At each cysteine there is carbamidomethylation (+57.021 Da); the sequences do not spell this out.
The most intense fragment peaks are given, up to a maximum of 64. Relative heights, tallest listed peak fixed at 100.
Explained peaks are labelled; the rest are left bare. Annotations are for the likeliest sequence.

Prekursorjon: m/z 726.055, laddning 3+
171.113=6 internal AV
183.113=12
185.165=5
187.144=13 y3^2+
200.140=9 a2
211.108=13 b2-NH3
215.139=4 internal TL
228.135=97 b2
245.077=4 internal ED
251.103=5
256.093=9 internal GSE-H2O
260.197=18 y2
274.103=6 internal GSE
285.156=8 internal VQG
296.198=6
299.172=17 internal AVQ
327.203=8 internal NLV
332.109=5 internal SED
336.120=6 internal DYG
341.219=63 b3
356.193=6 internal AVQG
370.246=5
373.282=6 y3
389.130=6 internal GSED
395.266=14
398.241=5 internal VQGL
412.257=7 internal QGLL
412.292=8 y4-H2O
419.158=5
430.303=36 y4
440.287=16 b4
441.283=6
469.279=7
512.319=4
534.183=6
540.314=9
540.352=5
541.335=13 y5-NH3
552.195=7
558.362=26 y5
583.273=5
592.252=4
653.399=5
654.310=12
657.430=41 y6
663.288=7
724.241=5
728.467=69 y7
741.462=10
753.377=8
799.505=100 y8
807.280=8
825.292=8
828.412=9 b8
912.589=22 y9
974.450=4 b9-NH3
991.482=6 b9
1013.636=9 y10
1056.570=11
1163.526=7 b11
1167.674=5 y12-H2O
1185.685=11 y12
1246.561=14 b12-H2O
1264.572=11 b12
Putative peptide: LNLVGSEDYGDTLAAVQGLLK
How sure: firm, 99%
Modifications: none
Chemical formula: C96H158N24O33
Intensity explained: 80%
Backbone bonds with an ion: 14 of 20
Organism: Dicentrarchus labrax
Observed mass: 2175.143 Da
Order not fixed by the main ion series: L1-N2, G5-D8, G10-D11, L20-K21

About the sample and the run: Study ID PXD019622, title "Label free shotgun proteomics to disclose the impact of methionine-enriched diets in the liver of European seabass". Origin (species): Dicentrarchus labrax. Recorded for this sample: material: liver; time: 85 days of feeding. Digestion enzyme: trypsin. Spectrometer: Q Exactive.